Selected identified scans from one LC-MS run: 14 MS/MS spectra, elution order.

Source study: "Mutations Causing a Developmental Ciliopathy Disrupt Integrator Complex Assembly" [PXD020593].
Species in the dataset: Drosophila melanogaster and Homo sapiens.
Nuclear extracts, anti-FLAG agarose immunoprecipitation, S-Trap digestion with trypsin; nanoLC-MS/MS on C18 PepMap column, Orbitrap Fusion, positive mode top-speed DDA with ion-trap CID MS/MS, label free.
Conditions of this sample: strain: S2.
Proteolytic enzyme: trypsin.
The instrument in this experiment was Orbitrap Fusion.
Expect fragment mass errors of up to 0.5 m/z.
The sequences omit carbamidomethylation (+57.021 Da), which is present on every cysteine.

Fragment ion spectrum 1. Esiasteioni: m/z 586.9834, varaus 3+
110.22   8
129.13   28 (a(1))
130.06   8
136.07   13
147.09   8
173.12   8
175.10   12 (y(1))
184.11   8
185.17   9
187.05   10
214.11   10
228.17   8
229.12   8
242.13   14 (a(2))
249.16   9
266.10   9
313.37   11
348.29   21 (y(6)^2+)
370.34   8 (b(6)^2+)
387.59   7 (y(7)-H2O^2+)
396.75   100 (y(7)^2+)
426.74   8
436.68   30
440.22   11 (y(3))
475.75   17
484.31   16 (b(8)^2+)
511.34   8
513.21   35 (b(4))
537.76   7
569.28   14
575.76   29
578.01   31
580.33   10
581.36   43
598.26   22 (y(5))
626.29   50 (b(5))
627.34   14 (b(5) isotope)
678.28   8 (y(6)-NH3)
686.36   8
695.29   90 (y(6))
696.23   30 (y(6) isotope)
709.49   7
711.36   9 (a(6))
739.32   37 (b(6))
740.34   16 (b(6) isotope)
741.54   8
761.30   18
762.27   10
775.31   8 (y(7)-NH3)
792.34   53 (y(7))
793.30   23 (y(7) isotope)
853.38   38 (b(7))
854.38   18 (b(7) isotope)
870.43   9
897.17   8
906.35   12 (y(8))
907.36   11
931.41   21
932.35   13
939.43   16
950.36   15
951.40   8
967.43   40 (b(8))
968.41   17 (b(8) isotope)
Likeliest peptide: RINELLNNPPSAHQR
Posterior probability: 99%
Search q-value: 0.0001

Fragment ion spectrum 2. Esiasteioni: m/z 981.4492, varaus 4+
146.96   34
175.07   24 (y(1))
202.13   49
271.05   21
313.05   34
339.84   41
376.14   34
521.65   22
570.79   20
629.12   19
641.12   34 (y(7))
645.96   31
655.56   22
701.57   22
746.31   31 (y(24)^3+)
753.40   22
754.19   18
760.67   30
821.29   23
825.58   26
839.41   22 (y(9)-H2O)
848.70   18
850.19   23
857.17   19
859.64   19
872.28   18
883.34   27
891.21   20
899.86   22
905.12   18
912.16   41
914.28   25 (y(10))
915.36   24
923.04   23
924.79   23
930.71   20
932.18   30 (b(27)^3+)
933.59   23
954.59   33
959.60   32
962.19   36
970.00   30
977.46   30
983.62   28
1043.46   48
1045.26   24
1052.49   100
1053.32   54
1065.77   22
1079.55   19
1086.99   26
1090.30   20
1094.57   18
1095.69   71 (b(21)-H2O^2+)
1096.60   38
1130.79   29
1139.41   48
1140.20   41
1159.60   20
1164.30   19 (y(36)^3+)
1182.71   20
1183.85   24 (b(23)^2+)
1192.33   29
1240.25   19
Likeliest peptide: VGLYGSSPSNPHPQQHLM(ox)SSSTGSNVQSAGGTDGGGASHR
Posterior probability: 90%
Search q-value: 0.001

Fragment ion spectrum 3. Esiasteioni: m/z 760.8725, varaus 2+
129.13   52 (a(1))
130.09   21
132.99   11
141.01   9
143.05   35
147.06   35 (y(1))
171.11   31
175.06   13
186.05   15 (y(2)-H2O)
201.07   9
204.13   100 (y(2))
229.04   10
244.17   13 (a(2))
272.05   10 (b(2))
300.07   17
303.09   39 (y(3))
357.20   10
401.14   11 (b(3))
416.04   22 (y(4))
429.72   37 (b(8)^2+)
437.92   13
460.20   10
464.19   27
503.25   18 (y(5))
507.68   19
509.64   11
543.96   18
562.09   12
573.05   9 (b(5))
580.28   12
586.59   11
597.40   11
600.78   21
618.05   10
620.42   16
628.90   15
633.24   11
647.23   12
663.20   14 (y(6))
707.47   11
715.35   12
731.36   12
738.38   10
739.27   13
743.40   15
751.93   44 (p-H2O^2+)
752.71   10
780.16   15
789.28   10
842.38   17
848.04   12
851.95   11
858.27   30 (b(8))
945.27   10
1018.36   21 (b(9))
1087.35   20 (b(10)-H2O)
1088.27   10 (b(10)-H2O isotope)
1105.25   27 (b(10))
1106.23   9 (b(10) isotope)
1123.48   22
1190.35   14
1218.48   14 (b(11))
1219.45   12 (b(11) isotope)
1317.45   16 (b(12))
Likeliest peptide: RDEATGEVCSLVGK
Posterior probability: 99%
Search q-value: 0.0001

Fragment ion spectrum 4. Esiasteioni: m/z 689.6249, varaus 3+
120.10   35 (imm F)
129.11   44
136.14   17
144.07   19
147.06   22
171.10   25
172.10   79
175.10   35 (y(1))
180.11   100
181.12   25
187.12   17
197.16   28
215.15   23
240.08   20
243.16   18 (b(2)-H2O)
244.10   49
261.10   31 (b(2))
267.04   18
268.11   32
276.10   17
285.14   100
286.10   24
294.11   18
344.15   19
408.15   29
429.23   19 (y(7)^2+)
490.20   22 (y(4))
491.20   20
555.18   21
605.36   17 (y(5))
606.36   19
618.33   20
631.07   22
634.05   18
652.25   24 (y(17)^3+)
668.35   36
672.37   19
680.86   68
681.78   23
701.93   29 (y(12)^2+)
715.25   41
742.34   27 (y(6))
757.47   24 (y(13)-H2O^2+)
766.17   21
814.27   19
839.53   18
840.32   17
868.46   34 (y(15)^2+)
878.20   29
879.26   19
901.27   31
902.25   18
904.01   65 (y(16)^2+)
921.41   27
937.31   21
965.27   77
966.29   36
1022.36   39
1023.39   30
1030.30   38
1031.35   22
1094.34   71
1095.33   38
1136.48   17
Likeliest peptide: LM(ox)AGFEEDDADDHDTTLR
Posterior probability: 99%
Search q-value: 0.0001

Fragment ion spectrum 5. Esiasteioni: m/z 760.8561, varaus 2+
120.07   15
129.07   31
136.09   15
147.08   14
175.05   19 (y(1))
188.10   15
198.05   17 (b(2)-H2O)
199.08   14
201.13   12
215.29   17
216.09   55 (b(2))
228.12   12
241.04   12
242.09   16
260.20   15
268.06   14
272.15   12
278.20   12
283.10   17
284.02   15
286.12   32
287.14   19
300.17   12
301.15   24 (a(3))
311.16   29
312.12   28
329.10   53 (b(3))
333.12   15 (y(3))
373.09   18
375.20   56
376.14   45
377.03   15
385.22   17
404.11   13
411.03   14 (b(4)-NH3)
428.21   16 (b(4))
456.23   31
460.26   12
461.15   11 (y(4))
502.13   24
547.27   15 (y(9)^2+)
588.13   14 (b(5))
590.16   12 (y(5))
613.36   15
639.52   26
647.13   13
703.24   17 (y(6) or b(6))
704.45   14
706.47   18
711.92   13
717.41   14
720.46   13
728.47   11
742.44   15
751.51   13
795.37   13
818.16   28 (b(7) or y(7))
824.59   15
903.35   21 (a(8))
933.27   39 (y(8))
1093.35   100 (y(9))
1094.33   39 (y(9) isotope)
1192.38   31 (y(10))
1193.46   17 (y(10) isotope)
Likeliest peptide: NTLVCDDLEQGTR
Posterior probability: 99%
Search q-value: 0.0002

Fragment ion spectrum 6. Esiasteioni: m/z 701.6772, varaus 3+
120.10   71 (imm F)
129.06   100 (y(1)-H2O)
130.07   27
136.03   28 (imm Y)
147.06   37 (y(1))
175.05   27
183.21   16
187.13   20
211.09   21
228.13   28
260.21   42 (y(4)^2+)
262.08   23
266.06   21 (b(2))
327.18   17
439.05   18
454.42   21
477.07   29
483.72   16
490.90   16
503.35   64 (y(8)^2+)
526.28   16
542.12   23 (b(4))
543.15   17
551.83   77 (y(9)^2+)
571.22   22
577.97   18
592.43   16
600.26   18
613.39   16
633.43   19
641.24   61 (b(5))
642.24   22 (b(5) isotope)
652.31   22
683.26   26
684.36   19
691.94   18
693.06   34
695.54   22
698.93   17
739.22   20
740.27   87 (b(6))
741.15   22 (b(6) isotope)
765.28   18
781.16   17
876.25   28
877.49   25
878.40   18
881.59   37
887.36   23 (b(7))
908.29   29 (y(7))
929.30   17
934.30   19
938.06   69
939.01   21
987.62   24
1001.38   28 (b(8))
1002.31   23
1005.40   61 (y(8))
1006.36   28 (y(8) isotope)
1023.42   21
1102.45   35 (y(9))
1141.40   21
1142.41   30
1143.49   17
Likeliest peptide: HQFEVVFNPPPEYDKEK
Posterior probability: 99%
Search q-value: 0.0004

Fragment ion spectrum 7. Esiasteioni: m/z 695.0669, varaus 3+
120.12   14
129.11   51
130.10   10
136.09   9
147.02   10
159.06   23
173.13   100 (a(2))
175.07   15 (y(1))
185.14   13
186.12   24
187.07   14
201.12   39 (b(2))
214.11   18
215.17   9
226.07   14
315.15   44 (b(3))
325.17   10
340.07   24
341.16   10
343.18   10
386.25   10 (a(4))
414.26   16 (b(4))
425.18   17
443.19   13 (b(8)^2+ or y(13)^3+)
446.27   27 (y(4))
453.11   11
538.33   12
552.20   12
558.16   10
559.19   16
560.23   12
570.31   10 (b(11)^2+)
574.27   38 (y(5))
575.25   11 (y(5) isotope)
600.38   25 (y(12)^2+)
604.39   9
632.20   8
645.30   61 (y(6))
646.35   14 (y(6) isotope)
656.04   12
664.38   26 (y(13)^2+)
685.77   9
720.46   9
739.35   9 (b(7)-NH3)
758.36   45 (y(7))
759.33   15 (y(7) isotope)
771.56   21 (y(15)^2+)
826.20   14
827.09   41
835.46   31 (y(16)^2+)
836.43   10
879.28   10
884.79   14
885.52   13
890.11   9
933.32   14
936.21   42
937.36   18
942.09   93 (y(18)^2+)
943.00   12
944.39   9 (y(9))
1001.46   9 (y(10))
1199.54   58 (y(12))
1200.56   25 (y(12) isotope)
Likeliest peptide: TVNVQTIKPTGSVLAQGTIR
Posterior probability: 99%
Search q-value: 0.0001

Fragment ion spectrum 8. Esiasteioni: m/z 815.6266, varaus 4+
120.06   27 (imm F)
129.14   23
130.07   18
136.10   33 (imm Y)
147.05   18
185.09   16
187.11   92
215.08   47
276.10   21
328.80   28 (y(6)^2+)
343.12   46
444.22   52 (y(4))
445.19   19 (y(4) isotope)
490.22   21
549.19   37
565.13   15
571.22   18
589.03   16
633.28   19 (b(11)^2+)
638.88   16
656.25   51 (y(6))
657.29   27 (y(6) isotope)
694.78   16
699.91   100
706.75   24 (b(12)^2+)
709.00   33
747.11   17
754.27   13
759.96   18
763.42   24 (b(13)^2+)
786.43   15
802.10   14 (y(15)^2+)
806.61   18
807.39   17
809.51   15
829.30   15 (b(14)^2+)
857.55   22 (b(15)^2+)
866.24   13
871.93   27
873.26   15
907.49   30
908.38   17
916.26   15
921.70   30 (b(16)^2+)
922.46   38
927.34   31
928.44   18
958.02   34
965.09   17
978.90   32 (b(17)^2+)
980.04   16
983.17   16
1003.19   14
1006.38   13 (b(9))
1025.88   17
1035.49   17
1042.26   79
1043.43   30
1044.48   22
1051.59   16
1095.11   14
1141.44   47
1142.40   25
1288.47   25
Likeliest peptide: LSTLGPHYHQMFIMGELMEGDSEPDPTAR
Posterior probability: 90%
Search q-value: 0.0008

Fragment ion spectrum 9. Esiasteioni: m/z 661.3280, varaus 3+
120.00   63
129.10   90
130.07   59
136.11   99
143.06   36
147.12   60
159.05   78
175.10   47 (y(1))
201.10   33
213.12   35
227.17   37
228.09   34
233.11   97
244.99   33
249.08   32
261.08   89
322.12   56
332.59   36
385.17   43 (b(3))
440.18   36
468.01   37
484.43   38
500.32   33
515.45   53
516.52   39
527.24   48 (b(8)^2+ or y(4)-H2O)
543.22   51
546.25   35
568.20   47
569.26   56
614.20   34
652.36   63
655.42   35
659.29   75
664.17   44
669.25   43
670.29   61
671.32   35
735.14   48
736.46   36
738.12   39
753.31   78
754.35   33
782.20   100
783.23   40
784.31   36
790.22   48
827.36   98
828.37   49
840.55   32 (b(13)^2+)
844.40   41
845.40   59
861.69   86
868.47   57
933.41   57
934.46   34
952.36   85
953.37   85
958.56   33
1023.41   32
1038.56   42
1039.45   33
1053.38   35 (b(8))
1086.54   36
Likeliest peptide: QQQQQQRQQQQQNQR
Posterior probability: 90%
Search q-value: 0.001

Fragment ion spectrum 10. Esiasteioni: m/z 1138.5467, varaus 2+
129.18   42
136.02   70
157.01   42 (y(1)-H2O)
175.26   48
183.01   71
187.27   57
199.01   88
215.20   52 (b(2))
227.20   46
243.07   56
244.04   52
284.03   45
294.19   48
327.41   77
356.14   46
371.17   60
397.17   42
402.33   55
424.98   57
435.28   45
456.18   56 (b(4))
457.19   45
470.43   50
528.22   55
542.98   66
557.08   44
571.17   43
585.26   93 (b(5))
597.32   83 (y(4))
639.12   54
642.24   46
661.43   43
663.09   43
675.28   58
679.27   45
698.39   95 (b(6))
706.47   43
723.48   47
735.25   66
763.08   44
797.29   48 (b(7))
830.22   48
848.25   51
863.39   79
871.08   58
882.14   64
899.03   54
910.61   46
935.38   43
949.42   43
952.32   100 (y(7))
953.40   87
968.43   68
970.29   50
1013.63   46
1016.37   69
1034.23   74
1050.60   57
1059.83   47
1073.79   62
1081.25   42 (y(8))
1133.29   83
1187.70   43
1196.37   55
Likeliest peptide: TLIQELVNANVEPEEFCDR
Posterior probability: 99%
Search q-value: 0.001

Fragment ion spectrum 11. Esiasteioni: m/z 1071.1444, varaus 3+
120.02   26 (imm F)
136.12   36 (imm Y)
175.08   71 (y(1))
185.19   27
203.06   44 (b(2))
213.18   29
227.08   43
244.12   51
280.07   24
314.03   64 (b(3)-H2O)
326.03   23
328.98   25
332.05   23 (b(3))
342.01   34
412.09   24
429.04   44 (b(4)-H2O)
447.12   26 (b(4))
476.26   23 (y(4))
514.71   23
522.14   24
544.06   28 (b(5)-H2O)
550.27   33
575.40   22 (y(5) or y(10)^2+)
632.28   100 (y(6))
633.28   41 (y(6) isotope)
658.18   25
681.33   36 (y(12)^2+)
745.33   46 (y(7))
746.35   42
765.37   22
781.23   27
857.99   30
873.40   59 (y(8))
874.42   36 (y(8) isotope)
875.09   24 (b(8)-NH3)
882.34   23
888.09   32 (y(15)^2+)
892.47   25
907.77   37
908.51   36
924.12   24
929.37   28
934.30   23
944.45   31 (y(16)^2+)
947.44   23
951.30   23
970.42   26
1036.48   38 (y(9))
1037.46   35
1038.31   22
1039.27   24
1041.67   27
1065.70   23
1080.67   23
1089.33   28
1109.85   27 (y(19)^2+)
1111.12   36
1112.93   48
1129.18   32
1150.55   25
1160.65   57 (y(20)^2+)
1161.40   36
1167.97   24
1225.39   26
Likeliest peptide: DSEDDSNETDTDLHEFPDLYQLGVSTLR
Posterior probability: 99%
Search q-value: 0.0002

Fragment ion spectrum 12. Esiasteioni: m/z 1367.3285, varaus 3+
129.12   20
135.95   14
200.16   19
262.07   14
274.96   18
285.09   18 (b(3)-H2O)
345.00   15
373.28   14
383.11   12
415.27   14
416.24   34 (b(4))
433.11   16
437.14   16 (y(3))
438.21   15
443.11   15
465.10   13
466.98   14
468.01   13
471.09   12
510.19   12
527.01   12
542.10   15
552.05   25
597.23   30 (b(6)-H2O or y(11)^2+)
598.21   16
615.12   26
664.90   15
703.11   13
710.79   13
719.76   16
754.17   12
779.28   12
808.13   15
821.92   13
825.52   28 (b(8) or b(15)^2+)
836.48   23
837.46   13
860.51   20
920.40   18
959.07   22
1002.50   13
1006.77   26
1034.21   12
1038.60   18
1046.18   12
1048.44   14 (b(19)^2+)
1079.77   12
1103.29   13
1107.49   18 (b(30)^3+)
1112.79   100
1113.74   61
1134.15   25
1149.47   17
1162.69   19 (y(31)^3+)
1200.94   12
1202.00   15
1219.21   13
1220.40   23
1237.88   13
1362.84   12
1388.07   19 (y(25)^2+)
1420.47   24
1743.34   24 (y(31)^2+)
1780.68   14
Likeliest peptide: TSNLQAPIMQLEGHEGEIFTAEFHPEGELLLSSGFDR
Posterior probability: 90%
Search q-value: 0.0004

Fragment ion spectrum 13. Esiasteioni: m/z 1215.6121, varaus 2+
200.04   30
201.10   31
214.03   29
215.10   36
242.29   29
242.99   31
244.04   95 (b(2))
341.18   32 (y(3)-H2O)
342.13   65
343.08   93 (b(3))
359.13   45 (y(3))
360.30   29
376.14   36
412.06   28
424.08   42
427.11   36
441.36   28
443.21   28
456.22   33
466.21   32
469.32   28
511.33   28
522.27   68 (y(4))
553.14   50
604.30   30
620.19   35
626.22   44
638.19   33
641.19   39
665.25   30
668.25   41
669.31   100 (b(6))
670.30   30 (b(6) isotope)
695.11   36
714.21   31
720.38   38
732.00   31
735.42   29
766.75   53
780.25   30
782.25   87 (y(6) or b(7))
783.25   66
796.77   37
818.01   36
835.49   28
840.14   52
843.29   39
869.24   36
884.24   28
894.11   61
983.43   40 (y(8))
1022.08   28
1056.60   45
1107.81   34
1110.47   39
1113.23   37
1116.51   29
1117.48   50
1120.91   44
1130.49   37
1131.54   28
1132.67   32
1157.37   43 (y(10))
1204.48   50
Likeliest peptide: NEVVNLLESAGFSSSNPYYIVK
Posterior probability: 90%
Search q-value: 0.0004

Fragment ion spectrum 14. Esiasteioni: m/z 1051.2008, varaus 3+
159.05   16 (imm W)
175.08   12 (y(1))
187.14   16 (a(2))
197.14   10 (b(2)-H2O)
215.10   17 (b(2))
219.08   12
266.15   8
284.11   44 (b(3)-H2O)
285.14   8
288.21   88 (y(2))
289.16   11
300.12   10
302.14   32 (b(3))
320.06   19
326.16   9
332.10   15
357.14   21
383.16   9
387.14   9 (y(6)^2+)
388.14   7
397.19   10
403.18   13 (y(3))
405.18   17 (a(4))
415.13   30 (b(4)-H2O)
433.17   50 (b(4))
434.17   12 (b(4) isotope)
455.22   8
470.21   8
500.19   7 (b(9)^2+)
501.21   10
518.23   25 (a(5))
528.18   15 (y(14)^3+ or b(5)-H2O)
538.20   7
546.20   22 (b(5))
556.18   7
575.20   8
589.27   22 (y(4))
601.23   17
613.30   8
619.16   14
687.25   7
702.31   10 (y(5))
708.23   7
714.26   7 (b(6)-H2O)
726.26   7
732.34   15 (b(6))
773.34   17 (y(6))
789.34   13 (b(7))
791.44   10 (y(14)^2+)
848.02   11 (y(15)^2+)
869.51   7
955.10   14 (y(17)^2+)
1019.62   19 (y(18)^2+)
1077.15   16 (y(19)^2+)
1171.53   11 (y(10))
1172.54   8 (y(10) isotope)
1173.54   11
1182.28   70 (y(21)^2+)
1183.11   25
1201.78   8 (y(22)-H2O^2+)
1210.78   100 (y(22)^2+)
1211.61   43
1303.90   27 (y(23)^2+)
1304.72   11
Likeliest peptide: ITSMLWGPLDETIITGHDNGNIAIWDIR
Posterior probability: 99%
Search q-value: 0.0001